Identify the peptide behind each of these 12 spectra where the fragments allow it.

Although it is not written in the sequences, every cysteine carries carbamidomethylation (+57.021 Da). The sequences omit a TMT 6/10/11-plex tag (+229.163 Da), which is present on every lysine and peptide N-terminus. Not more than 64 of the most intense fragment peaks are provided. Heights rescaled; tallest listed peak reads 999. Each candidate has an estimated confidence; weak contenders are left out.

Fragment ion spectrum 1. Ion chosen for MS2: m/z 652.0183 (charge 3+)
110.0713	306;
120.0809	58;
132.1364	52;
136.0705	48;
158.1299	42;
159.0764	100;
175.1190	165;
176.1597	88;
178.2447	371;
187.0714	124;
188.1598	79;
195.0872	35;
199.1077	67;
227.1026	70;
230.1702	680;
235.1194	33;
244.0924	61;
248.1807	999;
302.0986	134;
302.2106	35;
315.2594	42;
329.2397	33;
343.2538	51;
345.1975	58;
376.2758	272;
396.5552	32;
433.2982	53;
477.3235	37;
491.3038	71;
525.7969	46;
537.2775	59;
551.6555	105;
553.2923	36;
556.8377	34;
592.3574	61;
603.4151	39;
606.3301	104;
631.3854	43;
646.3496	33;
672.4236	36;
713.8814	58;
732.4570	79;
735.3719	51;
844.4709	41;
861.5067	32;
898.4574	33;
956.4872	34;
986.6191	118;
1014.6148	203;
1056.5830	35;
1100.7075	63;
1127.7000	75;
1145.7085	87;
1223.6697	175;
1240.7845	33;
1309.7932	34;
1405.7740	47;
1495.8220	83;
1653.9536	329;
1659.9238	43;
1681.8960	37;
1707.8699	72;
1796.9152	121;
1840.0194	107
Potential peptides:
1. DADLSPAGHEEAKR (0.85)
Assignments: 110.0713 [H immonium], 175.1190 [y1], 230.1702 [whole tag], 302.2106 [y3^2], 345.1975 [b1], 603.4151 [y3], 732.4570 [y4], 844.4709 [y5-NH3], 861.5067 [y5], 956.4872 [b8], 1223.6697 [y9], 1405.7740 [y11-H2O]

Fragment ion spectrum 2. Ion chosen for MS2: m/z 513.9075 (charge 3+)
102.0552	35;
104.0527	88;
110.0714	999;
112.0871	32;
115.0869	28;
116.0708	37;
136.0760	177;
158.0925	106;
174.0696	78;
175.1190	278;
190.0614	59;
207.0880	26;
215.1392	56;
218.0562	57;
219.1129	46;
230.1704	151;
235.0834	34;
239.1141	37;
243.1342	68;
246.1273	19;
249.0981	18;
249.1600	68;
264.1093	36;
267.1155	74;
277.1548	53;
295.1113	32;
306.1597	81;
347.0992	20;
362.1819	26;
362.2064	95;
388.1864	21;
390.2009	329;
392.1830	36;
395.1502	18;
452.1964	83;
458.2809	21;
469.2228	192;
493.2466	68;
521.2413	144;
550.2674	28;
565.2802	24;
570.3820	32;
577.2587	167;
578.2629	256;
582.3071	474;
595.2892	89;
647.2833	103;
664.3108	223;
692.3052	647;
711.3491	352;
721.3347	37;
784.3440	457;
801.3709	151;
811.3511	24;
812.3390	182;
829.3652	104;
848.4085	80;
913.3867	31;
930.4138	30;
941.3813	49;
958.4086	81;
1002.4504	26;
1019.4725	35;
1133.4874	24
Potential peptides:
1. CMGNHELYMR (0.99)
Assignments: 102.0552 [E immonium], 104.0527 [M immonium], 110.0714 [H immonium], 112.0871 [R-NH3 immonium], 136.0760 [Y immonium], 158.0925 [y1-NH3], 175.1190 [y1], 215.1392 [int(EL-CO)], 230.1704 [whole tag], 243.1342 [int(EL)], 249.1600 [int(LY-CO)], 267.1155 [int(YM-CO)], 277.1548 [int(LY)], 295.1113 [int(YM)], 306.1597 [y2], 362.2064 [a1], 390.2009 [b1], 452.1964 [y3-NH3], 469.2228 [y3], 493.2466 [a2], 521.2413 [b2], 550.2674 [a3], 565.2802 [y4-NH3], 578.2629 [b3], 582.3071 [y4], 664.3108 [a4], 692.3052 [b4], 711.3491 [y5], 801.3709 [a5], 811.3511 [b5-H2O], 812.3390 [b5-NH3], 829.3652 [b5], 848.4085 [y6], 930.4138 [a6], 941.3813 [b6-NH3], 958.4086 [b6], 1002.4504 [y8-NH3], 1019.4725 [y8], 1133.4874 [y9-NH3]

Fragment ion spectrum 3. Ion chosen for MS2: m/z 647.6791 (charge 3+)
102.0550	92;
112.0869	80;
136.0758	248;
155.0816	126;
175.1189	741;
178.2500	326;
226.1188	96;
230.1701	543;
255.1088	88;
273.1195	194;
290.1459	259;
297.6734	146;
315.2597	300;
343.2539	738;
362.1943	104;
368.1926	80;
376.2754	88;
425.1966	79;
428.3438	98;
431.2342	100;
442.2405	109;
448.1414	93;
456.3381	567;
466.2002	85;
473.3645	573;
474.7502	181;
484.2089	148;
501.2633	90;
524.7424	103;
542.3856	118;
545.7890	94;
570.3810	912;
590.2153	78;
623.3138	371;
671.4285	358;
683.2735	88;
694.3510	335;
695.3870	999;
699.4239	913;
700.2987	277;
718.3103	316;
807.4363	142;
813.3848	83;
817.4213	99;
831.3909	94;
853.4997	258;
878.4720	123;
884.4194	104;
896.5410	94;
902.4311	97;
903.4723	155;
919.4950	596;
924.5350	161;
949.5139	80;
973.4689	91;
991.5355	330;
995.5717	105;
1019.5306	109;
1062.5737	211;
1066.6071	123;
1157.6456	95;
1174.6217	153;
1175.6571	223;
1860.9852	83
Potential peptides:
1. IINEPTAAAIAYGLDR and an aluminium ion in place of three protons (+23.958 Da), position not fixed by the fragments (0.90)
Assignments: 102.0550 [E immonium], 112.0869 [R-NH3 immonium], 136.0758 [Y immonium], 175.1189 [y1], 230.1701 [whole tag], 315.2597 [a1], 343.2539 [b1], 428.3438 [a2], 456.3381 [b2], 466.2002 [y4-H2O], 484.2089 [y4], 542.3856 [a3], 570.3810 [b3], 671.4285 [a4], 699.4239 [b4], 700.2987 [y6-H2O], 718.3103 [y6], 813.3848 [y7-H2O], 831.3909 [y7], 884.4194 [y8-H2O], 902.4311 [y8], 973.4689 [y9]

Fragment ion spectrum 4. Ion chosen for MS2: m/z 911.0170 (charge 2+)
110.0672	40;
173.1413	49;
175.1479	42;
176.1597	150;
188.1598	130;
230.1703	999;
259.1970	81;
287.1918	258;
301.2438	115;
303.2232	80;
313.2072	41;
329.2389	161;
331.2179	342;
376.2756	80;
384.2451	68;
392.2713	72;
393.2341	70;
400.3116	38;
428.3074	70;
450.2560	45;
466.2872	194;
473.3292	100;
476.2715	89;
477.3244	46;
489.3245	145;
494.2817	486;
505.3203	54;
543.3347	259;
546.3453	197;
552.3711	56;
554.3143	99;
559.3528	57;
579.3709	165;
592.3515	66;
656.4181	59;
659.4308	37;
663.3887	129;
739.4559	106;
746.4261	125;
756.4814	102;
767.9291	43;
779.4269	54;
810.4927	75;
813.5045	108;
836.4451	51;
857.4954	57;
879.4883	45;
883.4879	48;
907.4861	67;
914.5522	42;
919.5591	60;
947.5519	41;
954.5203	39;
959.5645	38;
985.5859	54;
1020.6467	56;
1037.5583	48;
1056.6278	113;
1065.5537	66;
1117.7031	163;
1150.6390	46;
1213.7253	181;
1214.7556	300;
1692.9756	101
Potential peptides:
1. GPP[+15.9949]GPQGATGPLGP[+15.9949]K (0.75)
Assignments: 230.1703 [whole tag], 259.1970 [a1], 287.1918 [b1], 376.2756 [y1], 384.2451 [b2], 489.3245 [y2], 546.3453 [y3], 554.3143 [b4], 659.4308 [y4], 739.4559 [y5-NH3], 756.4814 [y5], 767.9291 [y14^2], 779.4269 [b6], 813.5045 [y6], 836.4451 [b7], 879.4883 [a8], 907.4861 [b8], 914.5522 [y7], 985.5859 [y8], 1037.5583 [a10], 1065.5537 [b10]

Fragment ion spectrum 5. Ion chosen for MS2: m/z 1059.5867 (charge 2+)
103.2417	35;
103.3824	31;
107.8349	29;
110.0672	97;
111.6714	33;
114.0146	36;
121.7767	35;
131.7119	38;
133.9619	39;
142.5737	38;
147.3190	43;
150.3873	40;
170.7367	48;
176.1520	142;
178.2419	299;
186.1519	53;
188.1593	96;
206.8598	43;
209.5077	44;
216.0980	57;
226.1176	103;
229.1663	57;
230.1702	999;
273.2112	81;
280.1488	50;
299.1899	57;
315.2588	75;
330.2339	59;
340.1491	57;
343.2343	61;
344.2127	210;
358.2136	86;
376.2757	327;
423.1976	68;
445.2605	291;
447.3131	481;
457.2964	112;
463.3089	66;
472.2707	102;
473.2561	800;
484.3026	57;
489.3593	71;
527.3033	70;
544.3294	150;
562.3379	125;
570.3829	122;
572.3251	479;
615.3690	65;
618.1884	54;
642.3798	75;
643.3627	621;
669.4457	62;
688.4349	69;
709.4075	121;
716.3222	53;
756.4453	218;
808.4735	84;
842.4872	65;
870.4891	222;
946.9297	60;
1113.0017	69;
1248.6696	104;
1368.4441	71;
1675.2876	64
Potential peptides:
1. NQ[+0.9840]VALNPQNTVFDAK (0.98)
Assignments: 216.0980 [int(NT)], 226.1176 [int(PQ)], 230.1702 [whole tag], 344.2127 [b1], 376.2757 [y1], 445.2605 [a2], 447.3131 [y2], 473.2561 [b2], 544.3294 [a3], 562.3379 [y3], 572.3251 [b3], 615.3690 [a4], 643.3627 [b4], 709.4075 [y4], 756.4453 [b5], 808.4735 [y5], 842.4872 [a6], 870.4891 [b6], 1248.6696 [y9]

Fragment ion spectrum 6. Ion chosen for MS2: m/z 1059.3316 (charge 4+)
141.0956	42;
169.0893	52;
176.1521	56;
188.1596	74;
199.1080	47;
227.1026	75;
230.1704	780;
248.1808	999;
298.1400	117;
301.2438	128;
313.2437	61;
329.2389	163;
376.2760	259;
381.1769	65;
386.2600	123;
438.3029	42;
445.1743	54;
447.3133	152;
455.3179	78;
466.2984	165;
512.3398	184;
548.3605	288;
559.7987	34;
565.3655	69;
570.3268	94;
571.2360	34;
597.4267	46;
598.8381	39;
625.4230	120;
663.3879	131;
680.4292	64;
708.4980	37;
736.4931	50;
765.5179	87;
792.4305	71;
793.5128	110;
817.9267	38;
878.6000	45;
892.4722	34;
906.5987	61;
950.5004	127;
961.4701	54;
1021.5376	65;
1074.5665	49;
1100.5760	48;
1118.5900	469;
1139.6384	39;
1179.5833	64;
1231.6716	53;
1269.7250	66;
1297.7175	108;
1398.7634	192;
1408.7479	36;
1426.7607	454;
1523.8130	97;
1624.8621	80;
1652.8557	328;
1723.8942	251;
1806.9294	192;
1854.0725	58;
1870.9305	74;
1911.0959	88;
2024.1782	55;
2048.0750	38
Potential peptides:
1. ARVHVSEEGTEPEAM[+15.9949]LQVLGPKPALPAGTEDTAK as its M+2 isotope (0.80)
Assignments: 230.1704 [whole tag], 298.1400 [int(PEA)], 376.2760 [y1], 445.1743 [int(PEAM[+15.9949])], 447.3133 [y2], 512.3398 [int(GPK)], 548.3605 [y3], 559.7987 [y9^2], 571.2360 [int(PAGTED)], 625.4230 [int(LGPK)], 663.3879 [y4], 736.4931 [int(PKPAL)], 792.4305 [y5], 950.5004 [y7], 1021.5376 [y8], 1100.5760 [y9-H2O], 1118.5900 [y9], 1231.6716 [y10], 1408.7479 [b22-NH3^2], 1854.0725 [y14], 1911.0959 [y15], 2024.1782 [y16]

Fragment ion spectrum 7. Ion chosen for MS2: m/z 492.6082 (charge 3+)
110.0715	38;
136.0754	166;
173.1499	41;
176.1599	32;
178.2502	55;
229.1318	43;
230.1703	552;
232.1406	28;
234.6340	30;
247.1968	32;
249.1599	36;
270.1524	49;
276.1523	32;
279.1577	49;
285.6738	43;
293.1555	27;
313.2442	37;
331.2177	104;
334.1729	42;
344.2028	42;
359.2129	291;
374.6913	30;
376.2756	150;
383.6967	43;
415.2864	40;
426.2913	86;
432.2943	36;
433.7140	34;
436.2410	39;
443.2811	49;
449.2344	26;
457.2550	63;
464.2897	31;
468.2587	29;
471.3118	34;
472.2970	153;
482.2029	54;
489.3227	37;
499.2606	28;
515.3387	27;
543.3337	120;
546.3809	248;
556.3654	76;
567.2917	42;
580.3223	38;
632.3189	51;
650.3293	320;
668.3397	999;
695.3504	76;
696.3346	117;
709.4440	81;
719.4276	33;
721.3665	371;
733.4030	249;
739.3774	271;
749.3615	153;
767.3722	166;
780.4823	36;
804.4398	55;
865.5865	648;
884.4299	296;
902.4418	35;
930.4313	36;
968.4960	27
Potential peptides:
1. EIAEAYLGK, carrying an aluminium ion in place of three protons (+23.958 Da) at an undetermined site (0.90)
Assignments: 136.0754 [Y immonium], 230.1703 [whole tag], 331.2177 [a1], 359.2129 [b1], 376.2756 [y1], 415.2864 [y2-H2O], 472.2970 [b2], 515.3387 [a3], 543.3337 [b3], 546.3809 [y3], 668.3397 [a4], 696.3346 [b4], 709.4440 [y4], 739.3774 [a5], 749.3615 [b5-H2O], 767.3722 [b5], 780.4823 [y5], 902.4418 [a6], 930.4313 [b6]

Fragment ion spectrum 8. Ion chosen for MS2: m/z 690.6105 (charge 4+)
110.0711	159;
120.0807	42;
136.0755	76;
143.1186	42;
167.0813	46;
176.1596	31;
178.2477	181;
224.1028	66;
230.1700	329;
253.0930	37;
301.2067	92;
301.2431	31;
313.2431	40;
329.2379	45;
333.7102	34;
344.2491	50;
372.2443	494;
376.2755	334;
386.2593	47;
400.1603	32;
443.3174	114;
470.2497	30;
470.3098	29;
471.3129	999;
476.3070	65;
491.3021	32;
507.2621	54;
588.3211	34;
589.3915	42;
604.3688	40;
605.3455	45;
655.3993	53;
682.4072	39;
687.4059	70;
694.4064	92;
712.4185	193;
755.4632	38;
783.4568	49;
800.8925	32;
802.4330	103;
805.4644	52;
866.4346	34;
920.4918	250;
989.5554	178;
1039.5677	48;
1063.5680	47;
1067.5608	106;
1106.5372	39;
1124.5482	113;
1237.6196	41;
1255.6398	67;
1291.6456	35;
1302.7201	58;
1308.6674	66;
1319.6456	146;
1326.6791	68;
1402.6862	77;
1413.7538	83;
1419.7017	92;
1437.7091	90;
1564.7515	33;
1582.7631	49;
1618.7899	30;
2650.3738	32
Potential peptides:
1. AAVPSGASTGIYEALELRDNDK, carrying an aluminium ion in place of three protons (+23.958 Da) at an undetermined site (0.90)
Assignments: 136.0755 [Y immonium], 230.1700 [whole tag], 301.2067 [b1], 344.2491 [a2], 372.2443 [b2], 376.2755 [y1], 443.3174 [a3], 471.3129 [b3], 491.3021 [y2], 588.3211 [y3-NH3], 605.3455 [y3], 655.3993 [b5], 694.4064 [b6-H2O], 712.4185 [b6], 755.4632 [a7], 783.4568 [b7], 800.8925 [y11-H2O^2], 866.4346 [y12^2], 989.5554 [y6], 1124.5482 [y7-H2O], 1255.6398 [y8], 1308.6674 [y9-H2O], 1326.6791 [y9], 1437.7091 [y10-H2O], 1618.7899 [y11]

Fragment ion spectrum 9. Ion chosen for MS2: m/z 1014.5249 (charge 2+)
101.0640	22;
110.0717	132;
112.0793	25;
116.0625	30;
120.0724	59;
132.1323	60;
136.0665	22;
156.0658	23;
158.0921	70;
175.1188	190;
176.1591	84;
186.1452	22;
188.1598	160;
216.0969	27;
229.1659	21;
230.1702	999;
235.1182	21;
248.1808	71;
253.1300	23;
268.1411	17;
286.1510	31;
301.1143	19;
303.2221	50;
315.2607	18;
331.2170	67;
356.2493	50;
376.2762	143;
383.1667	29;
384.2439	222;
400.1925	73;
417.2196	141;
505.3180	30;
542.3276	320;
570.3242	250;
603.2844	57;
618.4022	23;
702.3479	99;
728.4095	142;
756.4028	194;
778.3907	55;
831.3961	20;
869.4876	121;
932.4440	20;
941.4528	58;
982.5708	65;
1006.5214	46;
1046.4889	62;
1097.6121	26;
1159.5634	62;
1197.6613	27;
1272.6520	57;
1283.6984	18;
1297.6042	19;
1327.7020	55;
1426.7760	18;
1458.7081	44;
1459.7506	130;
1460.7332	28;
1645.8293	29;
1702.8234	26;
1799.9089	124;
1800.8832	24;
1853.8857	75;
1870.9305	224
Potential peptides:
1. PGWWLLNTEVGENQR (0.99)
Assignments: 158.0921 [y1-NH3], 175.1188 [y1], 230.1702 [whole tag], 286.1510 [y2-NH3], 301.1143 [int(GEN)], 356.2493 [a2], 384.2439 [b2], 400.1925 [y3-NH3], 417.2196 [y3], 542.3276 [a3], 570.3242 [b3], 603.2844 [y5], 702.3479 [y6], 728.4095 [a4], 756.4028 [b4], 831.3961 [y7], 869.4876 [b5], 932.4440 [y8], 982.5708 [b6], 1046.4889 [y9], 1159.5634 [y10], 1197.6613 [b8], 1272.6520 [y11]

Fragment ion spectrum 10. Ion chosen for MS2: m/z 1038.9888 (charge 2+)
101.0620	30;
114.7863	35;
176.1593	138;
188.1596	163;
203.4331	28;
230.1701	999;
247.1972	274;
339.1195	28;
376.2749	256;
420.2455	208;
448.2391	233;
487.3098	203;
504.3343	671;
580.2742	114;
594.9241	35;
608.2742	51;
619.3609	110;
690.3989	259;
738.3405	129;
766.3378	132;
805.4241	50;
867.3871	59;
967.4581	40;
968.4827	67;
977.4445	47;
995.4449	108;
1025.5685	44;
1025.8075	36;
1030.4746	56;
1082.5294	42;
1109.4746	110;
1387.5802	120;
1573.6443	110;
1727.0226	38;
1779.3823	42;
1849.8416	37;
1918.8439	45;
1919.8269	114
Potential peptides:
1. W[+31.9898]CGTTQNYDADQK (0.90)
Assignments: 230.1701 [whole tag], 376.2749 [y1], 420.2455 [a1], 448.2391 [b1], 487.3098 [y2-NH3], 504.3343 [y2], 580.2742 [a2], 608.2742 [b2], 619.3609 [y3], 690.3989 [y4], 738.3405 [a4], 766.3378 [b4], 805.4241 [y5], 867.3871 [b5], 968.4827 [y6], 995.4449 [b6], 1030.4746 [parent-NH3^2], 1082.5294 [y7], 1387.5802 [b9], 1573.6443 [b11]

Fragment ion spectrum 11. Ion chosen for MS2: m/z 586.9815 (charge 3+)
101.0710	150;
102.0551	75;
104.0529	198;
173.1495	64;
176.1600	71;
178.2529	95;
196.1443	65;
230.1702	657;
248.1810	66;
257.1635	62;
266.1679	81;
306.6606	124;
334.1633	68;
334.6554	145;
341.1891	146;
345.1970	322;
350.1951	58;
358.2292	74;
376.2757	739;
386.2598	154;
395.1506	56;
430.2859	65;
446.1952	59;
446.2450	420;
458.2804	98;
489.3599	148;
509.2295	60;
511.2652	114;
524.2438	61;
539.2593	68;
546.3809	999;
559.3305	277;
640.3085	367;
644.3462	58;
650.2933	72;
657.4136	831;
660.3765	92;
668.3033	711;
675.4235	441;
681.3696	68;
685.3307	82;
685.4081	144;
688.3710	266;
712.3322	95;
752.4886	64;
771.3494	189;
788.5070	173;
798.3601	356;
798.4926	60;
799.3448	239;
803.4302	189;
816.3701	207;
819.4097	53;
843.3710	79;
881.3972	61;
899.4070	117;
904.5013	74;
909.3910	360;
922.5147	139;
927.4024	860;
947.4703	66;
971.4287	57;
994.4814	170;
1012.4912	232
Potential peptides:
1. TDLEMQIEGLK, carrying an aluminium ion in place of three protons (+23.958 Da) at an undetermined site (0.90)
Assignments: 101.0710 [Q immonium], 102.0551 [E immonium], 104.0529 [M immonium], 230.1702 [whole tag], 376.2757 [y1], 446.2450 [b2], 489.3599 [y2], 546.3809 [y3], 559.3305 [b3], 657.4136 [y4-H2O], 675.4235 [y4], 712.3322 [b4], 788.5070 [y5], 843.3710 [b5], 971.4287 [b6]

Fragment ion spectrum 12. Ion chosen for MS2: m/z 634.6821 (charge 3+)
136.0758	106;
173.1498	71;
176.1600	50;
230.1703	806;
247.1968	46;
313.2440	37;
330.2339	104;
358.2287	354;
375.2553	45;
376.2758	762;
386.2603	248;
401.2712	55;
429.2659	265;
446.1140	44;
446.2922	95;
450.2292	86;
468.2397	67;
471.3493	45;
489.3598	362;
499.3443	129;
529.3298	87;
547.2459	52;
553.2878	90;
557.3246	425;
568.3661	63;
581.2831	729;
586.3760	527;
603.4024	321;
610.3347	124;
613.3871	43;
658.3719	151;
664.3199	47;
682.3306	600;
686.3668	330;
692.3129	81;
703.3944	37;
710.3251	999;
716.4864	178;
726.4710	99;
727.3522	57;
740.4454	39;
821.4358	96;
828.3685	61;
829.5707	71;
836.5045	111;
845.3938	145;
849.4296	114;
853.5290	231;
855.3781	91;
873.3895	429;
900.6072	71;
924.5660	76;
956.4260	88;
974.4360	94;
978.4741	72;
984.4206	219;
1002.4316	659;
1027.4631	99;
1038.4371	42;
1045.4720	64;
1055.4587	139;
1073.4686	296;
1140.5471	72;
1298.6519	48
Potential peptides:
1. QAQEYEALLNIK + an aluminium ion in place of three protons (+23.958 Da) (site open) (0.90)
Assignments: 136.0758 [Y immonium], 230.1703 [whole tag], 330.2339 [a1], 358.2287 [b1], 376.2758 [y1], 401.2712 [a2], 429.2659 [b2], 446.1140 [int(E[+23.9581]YE)], 471.3493 [y2-H2O], 489.3598 [y2], 529.3298 [a3], 557.3246 [b3], 586.3760 [y3-NH3], 603.4024 [y3], 682.3306 [a4], 692.3129 [b4-H2O], 710.3251 [b4], 716.4864 [y4], 829.5707 [y5], 845.3938 [a5], 855.3781 [b5-H2O], 873.3895 [b5], 900.6072 [y6], 974.4360 [a6], 984.4206 [b6-H2O], 1002.4316 [b6], 1045.4720 [a7], 1055.4587 [b7-H2O], 1073.4686 [b7]

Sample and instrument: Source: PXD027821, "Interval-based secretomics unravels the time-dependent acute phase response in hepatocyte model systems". Sample: Homo sapiens. The study measures time-resolved protein secretion of the hepatocyte cell lines HepG2 and HepaRG after acute-phase stimulation with IL1b or IL6, using short serum-free collection windows over several days. It also tests ADAM and matrix metalloprotease inhibitors, such as TAPI-0, for their effect on cell surface shedding. Samples were multiplexed with TMT labels. Secretomes dried, processed by SP3, digested with trypsin/LysC, TMT-labelled, pooled, high-pH reversed-phase fractionated into 8 fractions; nanoLC C18 50 cm, DDA on Q Exactive Plus or Orbitrap Fusion Lumos. Proteolysis was carried out with trypsin.